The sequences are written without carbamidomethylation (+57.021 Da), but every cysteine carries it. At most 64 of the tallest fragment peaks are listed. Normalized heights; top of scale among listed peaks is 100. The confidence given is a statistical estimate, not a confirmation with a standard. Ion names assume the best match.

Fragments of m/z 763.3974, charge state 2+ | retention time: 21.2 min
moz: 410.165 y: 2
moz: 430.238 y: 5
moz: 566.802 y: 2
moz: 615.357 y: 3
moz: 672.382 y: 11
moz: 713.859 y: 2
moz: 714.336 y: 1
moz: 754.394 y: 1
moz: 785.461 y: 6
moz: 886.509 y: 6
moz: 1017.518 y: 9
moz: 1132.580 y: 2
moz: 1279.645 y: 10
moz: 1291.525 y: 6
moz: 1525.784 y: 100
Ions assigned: 430.238 -> y4 | 615.357 -> y6 | 672.382 -> y7 | 713.859 -> y13(2+) | 754.394 -> prec-H2O(2+) | 785.461 -> y8 | 886.509 -> y9 | 1132.580 -> y11 | 1279.645 -> y12 | 1525.784 -> prec
Best match: VFFDMTLGGKPTGR (confidence 99%)
Monoisotopic mass: 1524.7759 Da
Share of listed intensity explained: 88%
Protein match: Peptidyl-prolyl cis-trans isomerase (P43SY_004332, A0AAD5LTR3)
Observed mass: 1524.780 Da
Residues whose order the peaks leave open: D4-M5, G9-K10, P11-R14

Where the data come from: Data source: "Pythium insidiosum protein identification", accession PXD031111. Biological source: Pythium sp. PV So7. The sample: strain: Pi-S; material: cell-free culture filtrate; medium: Sabouraud dextrose broth; time: 7 days; treatment: 37 °C (body temperature). The protease here was trypsin. Instrument used: Bruker Daltonics micrOTOF series.